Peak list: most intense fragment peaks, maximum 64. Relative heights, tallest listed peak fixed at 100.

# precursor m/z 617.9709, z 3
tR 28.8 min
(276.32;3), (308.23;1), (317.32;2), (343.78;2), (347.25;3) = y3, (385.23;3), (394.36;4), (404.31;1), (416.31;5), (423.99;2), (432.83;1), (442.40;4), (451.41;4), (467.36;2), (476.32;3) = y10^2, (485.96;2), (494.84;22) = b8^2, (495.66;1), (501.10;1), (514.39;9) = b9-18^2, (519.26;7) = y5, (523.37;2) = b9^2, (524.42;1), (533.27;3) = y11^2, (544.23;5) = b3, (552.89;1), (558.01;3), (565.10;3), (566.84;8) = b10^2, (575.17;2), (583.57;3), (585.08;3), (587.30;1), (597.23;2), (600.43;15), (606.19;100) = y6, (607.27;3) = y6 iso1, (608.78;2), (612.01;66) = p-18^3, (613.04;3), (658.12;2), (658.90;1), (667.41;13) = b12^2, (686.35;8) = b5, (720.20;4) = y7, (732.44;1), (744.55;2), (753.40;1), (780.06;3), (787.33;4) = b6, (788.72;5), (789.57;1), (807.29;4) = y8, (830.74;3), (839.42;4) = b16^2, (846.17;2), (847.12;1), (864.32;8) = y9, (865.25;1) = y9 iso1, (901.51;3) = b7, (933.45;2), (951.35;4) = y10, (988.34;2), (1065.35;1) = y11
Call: [TMT6plex]-SNIAATNSGSNSN[Deamidated]GATR
Confidence in the match: probable, 95%
Modifications: a TMT 6/10/11-plex tag on the N-terminus and deamidation on N13
Elemental formula: C69[13C]4H123N24[15N]O31
Matched intensity: 73%
Protein: XK-related protein 4 (Xkr4, Q5GH67)
Protein positions: 219-235
Measured neutral mass: 1850.891 Da

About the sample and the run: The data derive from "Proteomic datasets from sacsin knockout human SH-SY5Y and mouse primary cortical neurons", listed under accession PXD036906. The sample under study is from Mus musculus. The digestion used trypsin. Fragmentation | CID. Expect fragment mass errors of up to 0.5 m/z.